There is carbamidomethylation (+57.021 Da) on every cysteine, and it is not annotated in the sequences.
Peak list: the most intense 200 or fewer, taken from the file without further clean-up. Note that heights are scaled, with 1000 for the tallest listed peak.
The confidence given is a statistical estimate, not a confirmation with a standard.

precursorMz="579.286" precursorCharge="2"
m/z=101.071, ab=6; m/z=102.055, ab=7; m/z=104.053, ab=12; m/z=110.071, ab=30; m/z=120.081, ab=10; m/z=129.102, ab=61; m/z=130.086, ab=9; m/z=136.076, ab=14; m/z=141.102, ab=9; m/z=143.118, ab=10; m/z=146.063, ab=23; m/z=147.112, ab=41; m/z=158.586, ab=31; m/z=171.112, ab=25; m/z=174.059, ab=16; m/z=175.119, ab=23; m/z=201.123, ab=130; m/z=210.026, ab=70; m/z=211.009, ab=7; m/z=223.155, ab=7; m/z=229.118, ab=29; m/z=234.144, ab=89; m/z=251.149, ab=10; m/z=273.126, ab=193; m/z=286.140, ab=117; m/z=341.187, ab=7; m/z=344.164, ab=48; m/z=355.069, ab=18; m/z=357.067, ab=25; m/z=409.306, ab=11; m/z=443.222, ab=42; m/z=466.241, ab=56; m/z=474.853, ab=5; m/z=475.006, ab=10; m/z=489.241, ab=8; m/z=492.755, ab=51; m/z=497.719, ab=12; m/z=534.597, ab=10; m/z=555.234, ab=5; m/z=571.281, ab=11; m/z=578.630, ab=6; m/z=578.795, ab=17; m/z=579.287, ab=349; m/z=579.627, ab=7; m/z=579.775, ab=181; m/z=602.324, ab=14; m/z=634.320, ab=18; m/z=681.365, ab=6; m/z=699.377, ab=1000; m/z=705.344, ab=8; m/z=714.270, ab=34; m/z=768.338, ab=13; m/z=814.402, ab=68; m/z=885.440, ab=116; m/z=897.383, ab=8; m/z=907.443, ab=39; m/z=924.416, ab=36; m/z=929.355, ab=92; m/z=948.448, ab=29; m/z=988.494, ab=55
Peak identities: y(1) +K 147.112, y(2) +S 234.144, y(5) +PRD 602.324, y(6) +P 699.377, y(7) +D 814.402, y(8) +A 885.440, y(8)^2+ 443.222, y(9)^2+ +V 492.755, b(1) +(+42.01)-M 174.059, b(2) +V 273.126, b(3) +A 344.164, b(8) 924.416, y(1)-18 129.102, y(1)-17 130.086, y(6)-18 681.365, y(6)-18^2+ 341.187, b(9)-17^2+ 497.719, a(1) 146.063, precursor^2+ 579.287, internal-VA-28 143.118, internal-VA 171.112, internal-VAD 286.140, internal-DPPR 466.241, M immonium 104.053
Leading candidate: (+42.01)-MVADPPRDSK
ID confidence: 99%
Alternatives: nothing close
Modifications: acetylation on the N-terminus
Calculated monoisotopic mass: 1156.5547 Da
Backbone bonds with an ion: 7 of 9
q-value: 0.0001
Source protein: Neutral amino acid transporter B(0) (SLC1A5, Q15758)
Location: 1-10
Organism: Homo sapiens

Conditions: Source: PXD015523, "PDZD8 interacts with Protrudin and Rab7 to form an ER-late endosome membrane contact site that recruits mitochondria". The sample is from Homo sapiens. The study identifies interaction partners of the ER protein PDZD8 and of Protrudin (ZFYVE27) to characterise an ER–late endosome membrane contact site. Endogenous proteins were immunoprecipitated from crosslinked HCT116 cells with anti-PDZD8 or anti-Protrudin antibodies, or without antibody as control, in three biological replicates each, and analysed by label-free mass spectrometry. Experimental condition: strain: HCT116; material: cells; treatment: DSP crosslinking; extract: immunoprecipitation, on-bead tryptic digest. The digesting enzyme was trypsin. Source instrument: Q Exactive Plus. The peak lists were processed by MaxQuant, which moves fragments of known charge to their 1+ m/z.